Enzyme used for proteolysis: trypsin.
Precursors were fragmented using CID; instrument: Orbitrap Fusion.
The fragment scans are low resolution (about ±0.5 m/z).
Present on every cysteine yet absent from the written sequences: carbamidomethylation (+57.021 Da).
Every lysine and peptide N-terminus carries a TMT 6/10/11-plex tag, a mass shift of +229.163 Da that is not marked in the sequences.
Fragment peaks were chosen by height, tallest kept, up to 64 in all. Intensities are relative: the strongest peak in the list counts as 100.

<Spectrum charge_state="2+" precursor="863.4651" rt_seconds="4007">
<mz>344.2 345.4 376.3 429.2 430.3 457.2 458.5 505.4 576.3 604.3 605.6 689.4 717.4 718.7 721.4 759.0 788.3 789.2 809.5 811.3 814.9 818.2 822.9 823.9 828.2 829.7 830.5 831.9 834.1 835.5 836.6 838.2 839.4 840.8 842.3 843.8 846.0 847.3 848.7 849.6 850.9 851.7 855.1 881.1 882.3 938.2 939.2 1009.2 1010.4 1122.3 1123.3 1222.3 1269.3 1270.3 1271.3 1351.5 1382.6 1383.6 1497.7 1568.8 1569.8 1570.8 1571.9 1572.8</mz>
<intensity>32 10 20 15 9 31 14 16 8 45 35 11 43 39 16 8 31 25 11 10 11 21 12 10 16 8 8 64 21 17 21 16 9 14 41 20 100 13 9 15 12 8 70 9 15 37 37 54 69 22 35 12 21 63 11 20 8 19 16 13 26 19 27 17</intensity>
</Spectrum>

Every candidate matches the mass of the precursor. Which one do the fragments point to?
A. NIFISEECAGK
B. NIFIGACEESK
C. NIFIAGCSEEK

The answer is C.

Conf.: confident, 99%
Explained peaks: {"344.2": "b1+", "376.3": "y1+", "429.2": "a2+", "457.2": "b2+", "505.4": "y2+ or y7++", "576.3": "a3+", "604.3": "b3+", "689.4": "a4+", "717.4": "b4+", "721.4": "y4+", "788.3": "b5+", "828.2": "b6-NH3+", "855.1": "precursor-NH3++", "881.1": "y5+", "938.2": "y6+", "1009.2": "y7+", "1122.3": "y8+", "1269.3": "y9+", "1382.6": "y10+"}